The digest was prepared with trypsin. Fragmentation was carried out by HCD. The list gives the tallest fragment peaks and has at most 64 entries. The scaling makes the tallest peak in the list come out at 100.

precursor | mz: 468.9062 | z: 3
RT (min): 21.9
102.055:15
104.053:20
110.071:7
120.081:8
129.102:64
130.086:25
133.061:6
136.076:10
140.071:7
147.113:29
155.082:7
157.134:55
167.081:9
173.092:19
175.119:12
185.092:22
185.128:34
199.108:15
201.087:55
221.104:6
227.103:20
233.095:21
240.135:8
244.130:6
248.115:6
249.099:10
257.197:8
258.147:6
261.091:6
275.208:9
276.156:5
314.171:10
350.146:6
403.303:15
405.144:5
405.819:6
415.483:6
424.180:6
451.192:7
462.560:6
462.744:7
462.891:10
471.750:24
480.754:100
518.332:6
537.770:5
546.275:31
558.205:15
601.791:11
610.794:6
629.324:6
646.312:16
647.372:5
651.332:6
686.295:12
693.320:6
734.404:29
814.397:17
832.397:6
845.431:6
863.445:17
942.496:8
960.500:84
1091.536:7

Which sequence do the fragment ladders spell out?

A precursor at m/z 468.9062 with charge 3+ means a neutral mass of 1403.697 Da.

y series, C-terminal end first, starting from the mass of water plus a proton (19.018):
y1 147.113: +128.095 = K
y2 275.208: +128.095 = K
y3 403.303: +128.095 = K
y4 518.332: +115.029 = D
y5 647.372: +129.040 = E
y6 734.404: +87.032 = S
y7 863.445: +129.041 = E
y8 960.500: +97.055 = P
y9 1091.536: +131.036 = M
The last y ion falls 313.17 short of MH+, which corresponds to an unassigned stretch

For the b series, read from the N-terminus and start from a proton (1.007):
b2 185.128: +184.121 = a gap, perhaps A + L/I
b3 314.171: +129.043 = E

The steps fix {184.121}EMPESEDKKK, where a mass stands for residues that they leave open.

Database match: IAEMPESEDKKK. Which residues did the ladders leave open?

IA weighs 184.121, for the gap of 184.121.
Its calculated mass is 1403.697 Da, and the precursor gives 1403.697.

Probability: 0.99
Peak labels: y8++ (480.754), y8 (960.500), y1-H2O (129.102), internal AE (201.087), a2 (157.134), b2 (185.128), y9++ (546.275), y6 (734.404), y1 (147.113), y1-NH3 (130.086), y8-H2O++ (471.750), internal EM-CO (233.095), internal PE (227.103), imm. M (104.053), internal AE-CO (173.092), y7 (863.445), y11++ (646.312), y3 (403.303), internal PESED (558.205), imm. E (102.055), internal PE-CO (199.108), internal PESEDK (686.295), y10-H2O++ (601.791), b3 (314.171), y2 (275.208), y8-H2O (942.496), y2-H2O (257.197), y9 (1091.536), y10++ (610.794), internal DK (244.130), y4 (518.332), y7-H2O (845.431), internal EM (261.091), y5 (647.372)